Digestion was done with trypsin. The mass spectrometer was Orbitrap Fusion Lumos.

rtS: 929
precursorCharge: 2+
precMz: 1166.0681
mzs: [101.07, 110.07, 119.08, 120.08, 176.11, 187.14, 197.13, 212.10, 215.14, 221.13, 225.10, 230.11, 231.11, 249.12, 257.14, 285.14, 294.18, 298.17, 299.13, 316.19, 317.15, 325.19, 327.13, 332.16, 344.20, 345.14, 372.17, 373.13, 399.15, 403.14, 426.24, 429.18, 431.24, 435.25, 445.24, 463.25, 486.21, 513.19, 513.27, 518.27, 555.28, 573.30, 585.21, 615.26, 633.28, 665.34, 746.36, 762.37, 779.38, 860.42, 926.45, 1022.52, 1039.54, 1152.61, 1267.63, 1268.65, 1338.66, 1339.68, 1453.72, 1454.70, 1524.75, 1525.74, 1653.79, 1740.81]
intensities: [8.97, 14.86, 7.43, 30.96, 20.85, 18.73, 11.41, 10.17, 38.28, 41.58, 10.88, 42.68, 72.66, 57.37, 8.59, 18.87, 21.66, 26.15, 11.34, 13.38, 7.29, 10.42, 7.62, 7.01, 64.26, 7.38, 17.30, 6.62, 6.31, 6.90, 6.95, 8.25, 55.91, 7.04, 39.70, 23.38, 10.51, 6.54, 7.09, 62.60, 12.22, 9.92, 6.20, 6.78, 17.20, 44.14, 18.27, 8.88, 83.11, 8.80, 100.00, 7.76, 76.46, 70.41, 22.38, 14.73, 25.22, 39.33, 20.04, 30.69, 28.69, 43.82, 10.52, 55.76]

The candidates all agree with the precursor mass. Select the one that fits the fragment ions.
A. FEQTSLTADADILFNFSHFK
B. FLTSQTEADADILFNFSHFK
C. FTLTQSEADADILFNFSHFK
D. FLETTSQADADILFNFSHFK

FTLTQSEADADILFNFSHFK, choice C.

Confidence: 99%
What each peak is:
ion	m/z
y2	294.18
y3	431.24
y4	518.27
y5	665.34
y6	779.38
y7	926.45
y8	1039.54
y9	1152.61
y10	1267.63
y11	1338.66
y12	1453.72
y13	1524.75
y14	1653.79
y15	1740.81
b2	249.12
b4	463.25
y8-NH3	1022.52
b2-H2O	231.11
b3-H2O	344.20
b4-H2O	445.24
b5-H2O	573.30
b8-H2O	860.42
a2	221.13
internal TL-CO	187.14
internal TL-H2O	197.13
internal TQ-H2O	212.10
internal TL	215.14
internal SH	225.10
internal TQ	230.11
internal HF-CO	257.14
internal HF	285.14
internal TLT-H2O	298.17
internal TQS-H2O	299.13
internal TLT	316.19
internal TQS	317.15
internal QSE-H2O	327.13
internal QSE	345.14
internal FSH	372.17
internal ADAD	373.13
internal SEAD	403.14
imm Q	101.07
imm H	110.07
imm F	120.08